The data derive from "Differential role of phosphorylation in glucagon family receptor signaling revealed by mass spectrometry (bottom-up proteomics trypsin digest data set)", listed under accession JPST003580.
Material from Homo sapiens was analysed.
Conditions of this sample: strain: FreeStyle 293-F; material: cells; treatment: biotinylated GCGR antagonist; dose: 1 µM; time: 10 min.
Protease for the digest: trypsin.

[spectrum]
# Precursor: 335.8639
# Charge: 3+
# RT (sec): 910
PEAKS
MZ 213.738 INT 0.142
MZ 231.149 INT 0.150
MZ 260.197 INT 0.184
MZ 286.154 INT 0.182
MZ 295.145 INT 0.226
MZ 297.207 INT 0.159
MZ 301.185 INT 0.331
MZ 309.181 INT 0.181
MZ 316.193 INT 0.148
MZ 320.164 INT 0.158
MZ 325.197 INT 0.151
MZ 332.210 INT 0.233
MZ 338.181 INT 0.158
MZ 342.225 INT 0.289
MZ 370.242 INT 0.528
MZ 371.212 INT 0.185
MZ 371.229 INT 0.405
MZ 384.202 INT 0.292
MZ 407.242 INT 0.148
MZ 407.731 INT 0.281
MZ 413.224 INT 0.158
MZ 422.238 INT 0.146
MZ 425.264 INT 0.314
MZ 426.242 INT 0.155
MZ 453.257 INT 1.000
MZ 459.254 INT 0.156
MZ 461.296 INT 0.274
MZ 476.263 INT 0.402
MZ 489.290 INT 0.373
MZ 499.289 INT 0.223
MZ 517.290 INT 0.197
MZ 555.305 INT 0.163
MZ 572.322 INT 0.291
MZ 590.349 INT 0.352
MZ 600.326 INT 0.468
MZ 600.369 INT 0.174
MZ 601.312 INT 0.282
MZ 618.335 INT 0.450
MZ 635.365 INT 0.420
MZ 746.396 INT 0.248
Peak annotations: {"y2+ +LK": 260.197, "y4+ +EQ": 517.290, "b2+ +(cam)-RK": 342.225, "b3+ +F": 489.290, "b4+ +E": 618.335, "b5+ +Q": 746.396, "y3-H2O+": 370.242, "y3-NH3+": 371.229, "y4-H2O+": 499.289, "b2-NH3+": 325.197, "b4-H2O+": 600.326, "b4-NH3+": 601.312, "a3+": 461.296}
Candidate peptides:
#1 (cam)-RKFEQLK, 45%
Neutral mass: 1004.570 Da